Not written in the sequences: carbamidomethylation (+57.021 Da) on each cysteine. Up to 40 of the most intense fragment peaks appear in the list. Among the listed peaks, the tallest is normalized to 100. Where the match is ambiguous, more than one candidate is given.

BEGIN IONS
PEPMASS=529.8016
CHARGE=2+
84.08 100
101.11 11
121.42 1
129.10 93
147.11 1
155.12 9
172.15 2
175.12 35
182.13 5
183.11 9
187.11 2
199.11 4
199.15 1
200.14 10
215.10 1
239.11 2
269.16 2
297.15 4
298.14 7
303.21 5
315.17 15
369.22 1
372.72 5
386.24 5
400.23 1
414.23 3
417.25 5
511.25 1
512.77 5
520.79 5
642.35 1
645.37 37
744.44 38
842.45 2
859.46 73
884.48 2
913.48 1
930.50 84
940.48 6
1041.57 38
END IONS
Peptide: KADVDLNKR (99%)
Modified residues: none; Molecular formula: C44H79N15O15; Monoisotopic mass: 1057.5880 Da; Intensity explained: 74%; Backbone bonds with an ion: 7 of 8; From protein: 40S ribosomal protein S18 (BJF96_g1810, A0A2J8EQ20); Neutral mass: 1057.589 Da; Residues the ladder does not order: D5-L6
Annotated peaks:
84.08  Imm-K-NH3
101.11  a(1)
172.15  a(2)
175.12  y(1)
182.13  b(2)-H2O
183.11  b(2)-NH3
187.11  int. DV-CO
199.11  b(4)-NH3(2+)
200.14  b(2)
215.10  int. DV
297.15  b(3)-H2O
298.14  b(3)-NH3
303.21  y(2)
315.17  b(3)
372.72  y(6)(2+)
386.24  a(4)
400.23  y(3)-NH3
414.23  b(4)
417.25  y(3)
511.25  b(5)-H2O
520.79  prec-H2O(2+)
645.37  y(5)
744.44  y(6)
842.45  y(7)-NH3
859.46  y(7)
884.48  b(8)
913.48  y(8)-NH3
930.50  y(8)

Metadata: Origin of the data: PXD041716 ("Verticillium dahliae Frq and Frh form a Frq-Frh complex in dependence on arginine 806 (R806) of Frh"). The sample was taken from Verticillium dahliae JR2. Sample details: strain: JR2; material: mycelium; medium: simulated xylem medium; time: 2 days; extract: GFP pull-down eluate. The proteins were cleaved with trypsin. Which instrument? Q Exactive HF. Where isotope peaks gave a fragment's charge, it was converted to its singly charged m/z.